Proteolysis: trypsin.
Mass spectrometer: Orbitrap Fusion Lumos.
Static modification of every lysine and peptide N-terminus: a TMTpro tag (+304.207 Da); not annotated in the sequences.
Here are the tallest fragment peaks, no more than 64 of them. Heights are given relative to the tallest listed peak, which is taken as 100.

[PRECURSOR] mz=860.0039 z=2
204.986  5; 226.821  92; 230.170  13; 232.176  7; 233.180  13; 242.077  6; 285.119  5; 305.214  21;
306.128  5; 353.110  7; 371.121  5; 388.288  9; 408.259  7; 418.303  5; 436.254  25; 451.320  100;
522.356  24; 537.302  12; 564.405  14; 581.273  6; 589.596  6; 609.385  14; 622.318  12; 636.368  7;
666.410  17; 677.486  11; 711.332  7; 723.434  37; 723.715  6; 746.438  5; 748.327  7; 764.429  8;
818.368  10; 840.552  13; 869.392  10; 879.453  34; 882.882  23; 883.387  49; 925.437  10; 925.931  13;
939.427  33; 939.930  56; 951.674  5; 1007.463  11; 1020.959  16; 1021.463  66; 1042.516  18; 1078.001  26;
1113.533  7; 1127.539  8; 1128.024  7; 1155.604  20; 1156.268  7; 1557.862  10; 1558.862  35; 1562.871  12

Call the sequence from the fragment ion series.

Neutral precursor mass: 1717.993 Da, from m/z 860.0039 at charge 2+.

y series (read from the C-terminus; start 19.018, water plus a proton):
y1 451.320: +432.302 = K(+304.21)
y2 564.405: +113.085 = L/I
y3 677.486: +113.081 = L/I
y4 840.552: +163.066 = Y
From the final y ion to the full peptide (MH+): 878.45 = a gap of unknown composition

b series, reading in from the N-terminus, initial value a proton (1.007):
b1 436.254: +435.247 = M with the terminal +304.21
b2 537.302: +101.048 = T
b3 636.368: +99.066 = V
b4 764.429: +128.061 = Q
b5 879.453: +115.024 = D
b6 1042.516: +163.063 = Y
b7 1155.604: +113.088 = L/I
Gap between the last b ion and the whole peptide (MH+, less water): 545.39 = perhaps K(+304.21) + L/I (order unknown)

Peptide match MTVQDYLLK; calc. mass 1717.993 Da. The masses do not tell L from I, so that choice is not read from the ladders.

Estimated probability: 99%
Fragment ions:
305.214: tag ion
408.259: a1
436.254: b1
451.320: y1
537.302: b2
564.405: y2
636.368: b3
677.486: y3
764.429: b4
840.552: y4
879.453: b5
1042.516: b6
1155.604: b7